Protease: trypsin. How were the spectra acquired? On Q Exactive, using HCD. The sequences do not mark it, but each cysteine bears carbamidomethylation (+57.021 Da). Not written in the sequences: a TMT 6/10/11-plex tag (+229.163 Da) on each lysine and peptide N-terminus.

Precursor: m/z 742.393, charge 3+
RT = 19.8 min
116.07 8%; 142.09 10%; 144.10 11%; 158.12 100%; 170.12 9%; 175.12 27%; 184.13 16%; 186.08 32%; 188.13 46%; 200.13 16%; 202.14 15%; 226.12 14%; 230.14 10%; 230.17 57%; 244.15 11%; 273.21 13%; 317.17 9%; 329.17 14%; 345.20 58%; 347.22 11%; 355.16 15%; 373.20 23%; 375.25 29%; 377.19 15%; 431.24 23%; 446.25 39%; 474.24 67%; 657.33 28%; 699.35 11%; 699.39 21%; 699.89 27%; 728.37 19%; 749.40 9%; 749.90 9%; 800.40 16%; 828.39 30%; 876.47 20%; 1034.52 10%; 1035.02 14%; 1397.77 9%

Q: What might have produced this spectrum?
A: DEPQEPTNKAPEQQR
Certainty: very high, 99%
Runners-up: none in contention

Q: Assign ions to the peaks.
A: y1 +R = 175.12 | y3 +QQ = 431.24 | y5 +PE = 657.33 | y5++ = 329.17 | y6 +A = 728.37 | y10 = 1397.77 | y10++ = 699.39 | y13++ +PQE = 876.47 | b1 +D = 345.20 | b2 +E = 474.24 | b4 +PQ = 699.35 | b5 +E = 828.39 | b9++ = 749.40 | a2 = 446.25 | a5 = 800.40 | internal PQ = 226.12 | internal EPQ = 355.16 | whole tag = 230.17 | y10++ 13C = 699.89 | b9++ 13C = 749.90

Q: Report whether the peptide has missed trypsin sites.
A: The number of missed sites is 1: after K9.

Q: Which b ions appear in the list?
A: b1, b2, b4, b5 and b9.

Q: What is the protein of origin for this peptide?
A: Nucleoprotein TPR (Tpr, F6ZDS4), residues 1699 to 1713.

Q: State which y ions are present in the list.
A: y1, y3, y5, y6, y10 and y13.